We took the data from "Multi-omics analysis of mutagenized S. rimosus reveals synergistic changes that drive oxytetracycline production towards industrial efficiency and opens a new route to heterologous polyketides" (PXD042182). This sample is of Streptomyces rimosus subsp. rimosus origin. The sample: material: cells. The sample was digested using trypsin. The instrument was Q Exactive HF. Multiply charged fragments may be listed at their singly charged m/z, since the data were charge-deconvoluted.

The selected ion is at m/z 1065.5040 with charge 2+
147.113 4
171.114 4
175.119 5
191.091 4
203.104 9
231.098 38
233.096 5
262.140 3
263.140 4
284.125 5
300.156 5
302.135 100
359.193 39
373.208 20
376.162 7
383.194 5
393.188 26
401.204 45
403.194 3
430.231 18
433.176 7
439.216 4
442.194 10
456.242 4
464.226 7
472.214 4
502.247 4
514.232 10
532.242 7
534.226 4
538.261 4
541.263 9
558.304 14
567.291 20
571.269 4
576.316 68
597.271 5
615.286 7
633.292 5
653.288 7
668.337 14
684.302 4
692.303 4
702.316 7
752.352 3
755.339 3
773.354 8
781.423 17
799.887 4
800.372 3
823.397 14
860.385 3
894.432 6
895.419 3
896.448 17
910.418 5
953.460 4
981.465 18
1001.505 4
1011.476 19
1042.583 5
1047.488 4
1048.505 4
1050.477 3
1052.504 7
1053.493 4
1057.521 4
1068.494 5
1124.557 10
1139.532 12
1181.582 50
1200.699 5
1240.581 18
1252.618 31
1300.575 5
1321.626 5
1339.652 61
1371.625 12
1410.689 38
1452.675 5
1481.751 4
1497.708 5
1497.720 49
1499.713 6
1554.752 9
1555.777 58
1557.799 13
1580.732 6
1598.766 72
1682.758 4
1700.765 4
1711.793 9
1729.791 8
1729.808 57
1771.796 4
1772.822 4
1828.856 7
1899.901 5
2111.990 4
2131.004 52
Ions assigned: y1 = 147.11; y2 = 262.14; y3 = 359.19; y4 = 430.23; y5 = 567.29; y6 = 668.34; y7 = 781.42; y8 = 896.45; y9 = 1011.48; y10 = 1124.56; y11 = 1181.58; y12 = 1252.62; y13 = 1339.65; y14 = 1410.69; y15 = 1497.72; y16 = 1598.77; y16++ = 799.89; y17 = 1729.81; y19 = 1899.90; b2 = 231.10; b3 = 302.14; b4 = 401.20; b5 = 532.24; b6 = 633.29; y17-H2O = 1711.79; b3-H2O = 284.13; b4-H2O = 383.19; b5-H2O = 514.23; b6-H2O = 615.29; b7-H2O = 702.32; b8-H2O = 773.35; b9-H2O = 860.39; b17-H2O = 1682.76; a2 = 203.10; a4 = 373.21; AV internal = 171.11; MT internal = 233.10; EAV internal = 300.16
Rank 1: TEAVMTSASAGIDDLTHAPDK
Estimated probability: 99%
Mods: none
Monoisotopic mass: 2128.9947 Da
Mass error: -0.6 ppm
Explained intensity: 60%
Neutral mass: 2128.993 Da